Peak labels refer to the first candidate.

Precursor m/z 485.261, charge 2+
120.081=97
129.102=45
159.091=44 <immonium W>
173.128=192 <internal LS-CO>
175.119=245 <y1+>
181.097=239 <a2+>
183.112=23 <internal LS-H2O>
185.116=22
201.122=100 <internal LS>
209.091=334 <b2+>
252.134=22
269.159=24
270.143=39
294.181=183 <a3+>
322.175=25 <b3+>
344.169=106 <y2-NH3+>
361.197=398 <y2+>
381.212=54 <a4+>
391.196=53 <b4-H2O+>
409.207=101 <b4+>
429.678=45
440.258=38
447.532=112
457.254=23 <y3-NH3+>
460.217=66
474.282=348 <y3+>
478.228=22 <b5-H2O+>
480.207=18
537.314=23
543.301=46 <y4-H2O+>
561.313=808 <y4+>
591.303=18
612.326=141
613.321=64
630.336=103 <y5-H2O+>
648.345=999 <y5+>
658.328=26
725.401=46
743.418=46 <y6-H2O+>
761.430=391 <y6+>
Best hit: [Gln->pyro-Glu]-QPLSSLWR [secure]
Modified residues: cyclisation to pyroglutamate on the N-terminus
Chemical formula: C45H68N12O12
Theoretical neutral mass: 968.5080 Da
Bond coverage: 6 of 7
Source protein: S-adenosylmethionine-dependent nucleotide dehydratase RSAD2 (RSAD2, Q8WXG1)
Location: 19-26
Measured neutral mass: 968.507 Da
Order not fixed by the main ion series: Q1-P2

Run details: The sample derives from Homo sapiens. Digestion: trypsin. Fragmentation method: HCD.